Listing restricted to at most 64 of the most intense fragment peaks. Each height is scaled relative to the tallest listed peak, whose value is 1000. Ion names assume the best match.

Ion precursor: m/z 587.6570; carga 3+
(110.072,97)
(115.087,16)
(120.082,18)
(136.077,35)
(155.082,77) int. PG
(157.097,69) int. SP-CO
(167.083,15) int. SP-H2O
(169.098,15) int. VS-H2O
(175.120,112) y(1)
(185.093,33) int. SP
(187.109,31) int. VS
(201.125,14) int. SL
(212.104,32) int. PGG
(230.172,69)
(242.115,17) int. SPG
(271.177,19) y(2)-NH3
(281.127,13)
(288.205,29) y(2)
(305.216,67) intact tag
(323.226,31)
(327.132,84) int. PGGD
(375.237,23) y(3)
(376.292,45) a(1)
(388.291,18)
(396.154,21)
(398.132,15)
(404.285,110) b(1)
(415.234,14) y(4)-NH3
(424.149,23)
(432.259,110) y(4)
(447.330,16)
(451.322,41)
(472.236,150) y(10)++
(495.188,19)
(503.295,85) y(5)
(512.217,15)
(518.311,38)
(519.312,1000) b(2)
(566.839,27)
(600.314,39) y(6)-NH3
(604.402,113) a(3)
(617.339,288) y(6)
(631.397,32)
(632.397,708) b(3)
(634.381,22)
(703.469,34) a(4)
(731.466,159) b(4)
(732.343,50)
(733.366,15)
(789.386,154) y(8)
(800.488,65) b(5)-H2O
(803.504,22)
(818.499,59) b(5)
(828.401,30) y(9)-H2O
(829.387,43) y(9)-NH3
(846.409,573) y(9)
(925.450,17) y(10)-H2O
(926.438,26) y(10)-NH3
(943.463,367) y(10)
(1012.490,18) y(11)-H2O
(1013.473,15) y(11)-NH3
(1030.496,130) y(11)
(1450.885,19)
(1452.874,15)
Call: (tmtpro)-VDIVSPGGDNAGSLR (prob. 0.99)
Mods: a TMTpro tag on the N-terminus
Chemical formula: C68[13C]7H126N20[15N]2O26
Calculated mass: 1759.9389 Da
Error: +5.8 ppm
Matched intensity: 88%
Bonds covered: 13 of 14
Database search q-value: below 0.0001
Protein: G protein-regulated inducer of neurite outgrowth 1 (Gprin1, Q3UNH4)
Position in protein: 178-192

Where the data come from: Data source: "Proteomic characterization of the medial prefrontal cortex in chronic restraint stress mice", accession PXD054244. Sample organism: Mus musculus. Recorded for this sample: material: medial prefrontal cortex. Digested with trypsin. Instrument of acquisition: Orbitrap Fusion Lumos.